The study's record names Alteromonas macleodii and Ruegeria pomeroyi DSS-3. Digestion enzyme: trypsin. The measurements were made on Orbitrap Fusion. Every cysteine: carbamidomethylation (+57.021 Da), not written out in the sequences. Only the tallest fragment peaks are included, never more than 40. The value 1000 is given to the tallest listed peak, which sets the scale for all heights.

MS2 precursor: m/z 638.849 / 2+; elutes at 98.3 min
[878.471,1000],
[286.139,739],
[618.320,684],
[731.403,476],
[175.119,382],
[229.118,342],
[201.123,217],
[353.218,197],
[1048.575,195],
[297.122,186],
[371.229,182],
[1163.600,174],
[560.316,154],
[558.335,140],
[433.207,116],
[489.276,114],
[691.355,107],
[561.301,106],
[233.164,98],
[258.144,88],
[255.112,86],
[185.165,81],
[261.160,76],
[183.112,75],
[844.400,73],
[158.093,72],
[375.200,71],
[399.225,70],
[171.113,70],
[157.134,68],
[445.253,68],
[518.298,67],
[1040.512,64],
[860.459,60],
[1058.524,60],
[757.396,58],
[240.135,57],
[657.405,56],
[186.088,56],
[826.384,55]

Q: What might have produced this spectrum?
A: IDGIFLGSVAER
Confidence: confident
Other contenders: none found

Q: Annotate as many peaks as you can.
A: 158.09 (y1-NH3); 171.11 (internal GI); 175.12 (y1); 201.12 (a2); 229.12 (b2); 233.16 (internal IF-CO); 258.14 (a3); 261.16 (internal IF); 286.14 (b3); 371.23 (a4); 375.20 (y3); 399.23 (b4); 433.21 (internal DGIF); 561.30 (y5); 618.32 (y6); 731.40 (y7); 860.46 (y8-H2O); 878.47 (y8); 1048.58 (y10); 1163.60 (y11)

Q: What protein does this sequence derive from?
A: MOSC domain protein (SPOA0169, Q5LL58, Ruegeria pomeroyi), residues 17 to 28.

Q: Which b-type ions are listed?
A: b2, b3 and b4.